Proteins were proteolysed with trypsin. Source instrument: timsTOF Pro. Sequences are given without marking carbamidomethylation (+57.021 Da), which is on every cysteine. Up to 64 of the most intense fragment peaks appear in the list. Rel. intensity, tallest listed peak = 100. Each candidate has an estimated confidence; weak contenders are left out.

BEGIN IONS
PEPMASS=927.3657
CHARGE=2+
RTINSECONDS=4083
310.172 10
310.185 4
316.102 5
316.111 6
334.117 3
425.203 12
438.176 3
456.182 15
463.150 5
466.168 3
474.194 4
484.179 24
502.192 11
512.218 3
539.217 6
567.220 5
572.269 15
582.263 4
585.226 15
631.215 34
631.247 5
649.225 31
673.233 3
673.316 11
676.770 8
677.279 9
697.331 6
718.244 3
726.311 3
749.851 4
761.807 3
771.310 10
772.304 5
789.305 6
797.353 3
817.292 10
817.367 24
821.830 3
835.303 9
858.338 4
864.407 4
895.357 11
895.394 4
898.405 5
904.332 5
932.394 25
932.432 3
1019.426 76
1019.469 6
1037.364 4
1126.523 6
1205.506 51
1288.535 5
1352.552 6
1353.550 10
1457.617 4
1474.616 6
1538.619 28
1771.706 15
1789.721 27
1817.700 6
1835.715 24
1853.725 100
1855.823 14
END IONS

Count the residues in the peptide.
Residues: 15.

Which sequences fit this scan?
EGEWM(+15.99)WSDGSTFDYK - 0.99

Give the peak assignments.
1853.725	p
1019.426	y9
1205.506	y10
631.215	b5-18
649.225	b5
1538.619	y12
932.394	y8
484.179	b4-18
817.367	y7
572.269	y4
585.226	b5-64
425.203	y3
502.192	b4
673.316	y5
817.292	b6-18
1353.550	y11 isotope
310.172	y2
771.310	b6-64
835.303	b6
676.770	y11^2+
1474.616	y12-64
316.111	b3
1352.552	y11
904.332	b7-18
1288.535	y11-64
474.194	a4
1037.364	b8
858.338	b7-64

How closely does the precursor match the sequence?
The calculated m/z equals 927.3698; accordingly, the error equals -4.4 ppm.